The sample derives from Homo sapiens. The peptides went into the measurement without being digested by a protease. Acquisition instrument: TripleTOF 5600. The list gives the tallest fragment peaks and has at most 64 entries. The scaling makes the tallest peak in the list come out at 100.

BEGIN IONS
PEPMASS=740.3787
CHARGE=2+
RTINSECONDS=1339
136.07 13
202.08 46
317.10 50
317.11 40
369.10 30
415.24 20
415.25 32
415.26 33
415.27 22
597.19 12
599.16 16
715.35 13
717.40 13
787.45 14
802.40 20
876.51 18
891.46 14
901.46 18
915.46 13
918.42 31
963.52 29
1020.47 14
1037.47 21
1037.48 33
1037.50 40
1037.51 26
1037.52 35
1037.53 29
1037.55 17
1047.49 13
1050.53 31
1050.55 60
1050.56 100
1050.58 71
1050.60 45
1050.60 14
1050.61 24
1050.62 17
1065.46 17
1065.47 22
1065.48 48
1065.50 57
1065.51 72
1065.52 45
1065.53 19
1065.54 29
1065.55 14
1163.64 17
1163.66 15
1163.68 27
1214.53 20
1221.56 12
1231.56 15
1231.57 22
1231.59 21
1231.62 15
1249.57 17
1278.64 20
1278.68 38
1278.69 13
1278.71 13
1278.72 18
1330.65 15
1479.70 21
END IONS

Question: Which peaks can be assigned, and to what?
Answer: 202.08 (b2); 317.11 (b3); 415.25 (y4); 876.51 (y8); 918.42 (b9); 963.52 (y9); 1037.50 (a10); 1047.49 (b10-H2O); 1050.56 (y10); 1065.50 (b10); 1163.64 (y11); 1231.57 (b12-H2O); 1249.57 (b12); 1278.68 (y12); 1330.65 (b13-H2O)

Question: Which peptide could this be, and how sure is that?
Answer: NSDISSTRGFPSVL
Confidence in the match: 0.99

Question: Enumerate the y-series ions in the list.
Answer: y4, y8, y9, y10, y11 and y12.